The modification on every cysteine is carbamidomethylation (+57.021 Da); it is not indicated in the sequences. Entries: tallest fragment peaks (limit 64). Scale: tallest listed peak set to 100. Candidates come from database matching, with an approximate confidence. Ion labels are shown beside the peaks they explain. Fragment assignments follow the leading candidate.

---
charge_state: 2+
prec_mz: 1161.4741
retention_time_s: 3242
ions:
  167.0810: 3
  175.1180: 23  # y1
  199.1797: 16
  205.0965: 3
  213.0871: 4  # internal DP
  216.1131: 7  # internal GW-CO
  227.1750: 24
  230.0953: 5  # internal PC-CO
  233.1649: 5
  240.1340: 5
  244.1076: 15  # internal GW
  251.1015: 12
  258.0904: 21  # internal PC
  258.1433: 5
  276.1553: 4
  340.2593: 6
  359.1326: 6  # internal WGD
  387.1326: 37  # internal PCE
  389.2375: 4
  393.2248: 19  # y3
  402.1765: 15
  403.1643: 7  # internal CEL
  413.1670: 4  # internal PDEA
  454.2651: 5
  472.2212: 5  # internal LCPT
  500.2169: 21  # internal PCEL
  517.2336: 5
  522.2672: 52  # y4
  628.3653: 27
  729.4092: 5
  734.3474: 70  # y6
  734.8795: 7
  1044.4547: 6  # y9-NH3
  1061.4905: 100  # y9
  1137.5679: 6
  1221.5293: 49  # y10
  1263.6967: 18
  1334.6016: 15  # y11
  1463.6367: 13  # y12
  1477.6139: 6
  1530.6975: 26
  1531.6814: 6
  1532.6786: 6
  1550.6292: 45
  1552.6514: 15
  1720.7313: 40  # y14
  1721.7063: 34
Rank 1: GEGWGDPCELCPTEPDEAFR (high, 90%)
PTMs: only the fixed ones; Explained intensity: 62%; Protein match: Fibrillin-1 (FBN1, P35555); Protein's organism: Homo sapiens

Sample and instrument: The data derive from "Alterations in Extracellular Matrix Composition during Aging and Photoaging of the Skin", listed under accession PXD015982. This one is from Homo sapiens. Recorded for this sample: material: skin, hip. Peptides were produced with trypsin as the protease. MS used: LTQ Orbitrap Velos.